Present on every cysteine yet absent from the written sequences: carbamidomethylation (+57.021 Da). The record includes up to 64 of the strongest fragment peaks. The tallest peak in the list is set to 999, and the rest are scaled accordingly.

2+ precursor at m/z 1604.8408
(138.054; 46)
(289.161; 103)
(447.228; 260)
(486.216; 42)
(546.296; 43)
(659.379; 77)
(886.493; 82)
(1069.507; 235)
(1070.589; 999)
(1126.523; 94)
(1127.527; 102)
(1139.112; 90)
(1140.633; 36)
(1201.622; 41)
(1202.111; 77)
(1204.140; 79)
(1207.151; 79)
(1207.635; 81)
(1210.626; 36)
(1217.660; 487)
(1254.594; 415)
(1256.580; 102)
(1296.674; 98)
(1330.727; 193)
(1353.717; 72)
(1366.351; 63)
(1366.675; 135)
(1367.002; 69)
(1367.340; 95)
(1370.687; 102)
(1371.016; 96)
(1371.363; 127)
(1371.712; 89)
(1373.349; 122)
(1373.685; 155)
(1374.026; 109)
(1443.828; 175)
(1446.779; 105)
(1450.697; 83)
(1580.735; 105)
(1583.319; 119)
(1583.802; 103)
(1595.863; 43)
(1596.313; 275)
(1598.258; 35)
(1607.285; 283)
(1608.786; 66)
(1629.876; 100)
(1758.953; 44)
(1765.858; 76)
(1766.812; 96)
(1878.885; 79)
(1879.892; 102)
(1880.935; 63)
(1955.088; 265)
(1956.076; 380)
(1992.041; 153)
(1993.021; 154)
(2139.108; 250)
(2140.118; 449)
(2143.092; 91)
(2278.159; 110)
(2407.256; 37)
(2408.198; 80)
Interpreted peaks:
y3+ +GGR: 289.161
y5+ +SA: 447.228
y6+ +V: 546.296
y7+ +L: 659.379
y10+ +GGL: 886.493
y12+ +PS: 1070.589
y13+ +F: 1217.660
y14+ +L: 1330.727
y15+ +L: 1443.828
y18+ +ESV: 1758.953
y20+ +PV: 1955.088
y23++ +HGQ: 1139.112
y26++ +SVE: 1296.674
b10+: 1069.507
b11+ +G: 1126.523
b12+ +Q: 1254.594
b14+ +PV: 1450.697
b17+ +ESV: 1765.858
b19+ +LL: 1992.041
b20+ +F: 2139.108
b5-H2O+: 486.216
b24-NH3++: 1210.626
prec-H2O++: 1595.863
prec-NH3++: 1596.313
b11+ isotope: 1127.527
y20+ isotope: 1956.076
b20+ isotope: 2140.118
Likeliest peptide: TSESVLSVEHGQPVESVLLFPSGGLLVSAGGR
Reliability: 90%
Other possibilities: none
Calculated monoisotopic mass: 3207.6776 Da | Mass error: -3.3 ppm | Backbone bonds with an ion: 15 of 31 | Species: Homo sapiens | Measured neutral mass: 3207.667 Da | Order taken from the database: T1-L6, S7-E9, P13-V14, E15-V17, P21-S22, G23-L25, S28-A29, G30-R32

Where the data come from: Origin (species): Homo sapiens. Sample conditions: extract: whole proteome; method: triplex SILAC (light/medium/heavy), basic reversed-phase fractionation, Q Exactive; silac mix: light lenalidomide 1 uM, medium lenalidomide 10 uM, heavy DMSO; fraction: 23. Proteolysis was carried out with trypsin. Peptide fragmentation: HCD.